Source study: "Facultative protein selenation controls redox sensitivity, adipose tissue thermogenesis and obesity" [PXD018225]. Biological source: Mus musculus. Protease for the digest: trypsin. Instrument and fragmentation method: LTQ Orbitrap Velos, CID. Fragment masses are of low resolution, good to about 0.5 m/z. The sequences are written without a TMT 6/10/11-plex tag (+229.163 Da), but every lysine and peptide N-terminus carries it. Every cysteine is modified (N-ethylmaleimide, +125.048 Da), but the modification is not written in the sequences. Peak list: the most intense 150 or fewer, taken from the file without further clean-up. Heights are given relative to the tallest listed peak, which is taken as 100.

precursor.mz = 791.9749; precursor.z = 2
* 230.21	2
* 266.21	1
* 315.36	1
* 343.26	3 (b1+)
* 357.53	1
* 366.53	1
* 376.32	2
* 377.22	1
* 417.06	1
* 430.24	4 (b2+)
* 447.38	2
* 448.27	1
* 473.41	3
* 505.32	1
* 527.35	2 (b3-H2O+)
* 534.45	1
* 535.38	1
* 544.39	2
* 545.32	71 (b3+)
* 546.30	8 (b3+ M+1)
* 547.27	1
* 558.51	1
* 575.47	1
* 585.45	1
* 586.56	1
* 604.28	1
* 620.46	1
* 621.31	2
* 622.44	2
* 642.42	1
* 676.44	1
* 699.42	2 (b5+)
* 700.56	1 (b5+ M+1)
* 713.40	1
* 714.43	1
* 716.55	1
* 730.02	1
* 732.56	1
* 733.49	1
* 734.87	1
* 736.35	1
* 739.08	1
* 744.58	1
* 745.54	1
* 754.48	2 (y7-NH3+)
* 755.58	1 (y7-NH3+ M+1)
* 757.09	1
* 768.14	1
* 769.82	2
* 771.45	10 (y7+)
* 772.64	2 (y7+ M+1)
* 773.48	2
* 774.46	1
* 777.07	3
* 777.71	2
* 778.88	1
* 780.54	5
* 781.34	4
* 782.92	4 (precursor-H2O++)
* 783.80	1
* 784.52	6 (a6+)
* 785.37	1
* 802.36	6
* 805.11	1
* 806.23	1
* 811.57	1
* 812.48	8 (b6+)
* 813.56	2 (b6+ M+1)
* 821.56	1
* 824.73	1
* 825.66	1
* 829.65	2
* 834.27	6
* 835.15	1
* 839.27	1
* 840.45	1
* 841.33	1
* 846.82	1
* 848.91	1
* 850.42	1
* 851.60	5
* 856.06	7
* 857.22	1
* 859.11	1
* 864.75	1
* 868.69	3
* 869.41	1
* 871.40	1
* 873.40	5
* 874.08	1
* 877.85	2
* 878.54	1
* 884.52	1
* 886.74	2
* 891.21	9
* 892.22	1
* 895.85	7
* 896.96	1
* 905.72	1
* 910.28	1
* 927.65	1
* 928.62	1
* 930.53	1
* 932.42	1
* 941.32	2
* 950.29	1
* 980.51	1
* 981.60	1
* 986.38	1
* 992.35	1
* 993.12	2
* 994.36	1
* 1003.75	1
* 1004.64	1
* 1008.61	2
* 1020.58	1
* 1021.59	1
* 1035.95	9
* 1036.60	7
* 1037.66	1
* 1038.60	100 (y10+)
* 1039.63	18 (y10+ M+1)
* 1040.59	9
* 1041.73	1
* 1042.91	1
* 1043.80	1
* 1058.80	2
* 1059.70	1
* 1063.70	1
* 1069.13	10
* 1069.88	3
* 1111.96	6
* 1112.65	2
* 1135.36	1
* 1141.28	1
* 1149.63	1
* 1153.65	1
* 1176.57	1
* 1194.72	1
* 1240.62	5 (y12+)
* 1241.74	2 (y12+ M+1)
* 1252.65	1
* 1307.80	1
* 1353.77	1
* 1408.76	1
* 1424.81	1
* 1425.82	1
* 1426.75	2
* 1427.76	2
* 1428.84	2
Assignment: LSDPGIPVSVLTR
Conf.: 99%
Mods: only the fixed ones; Monoisotopic mass: 1581.9293 Da; Precursor mass error: +3.8 ppm; Backbone bonds with an ion: 5 of 12; Protein: Tyrosine-protein kinase JAK1 (Jak1, P52332); Position in protein: 736-748; Organism: Mus musculus; Neutral mass: 1581.935 Da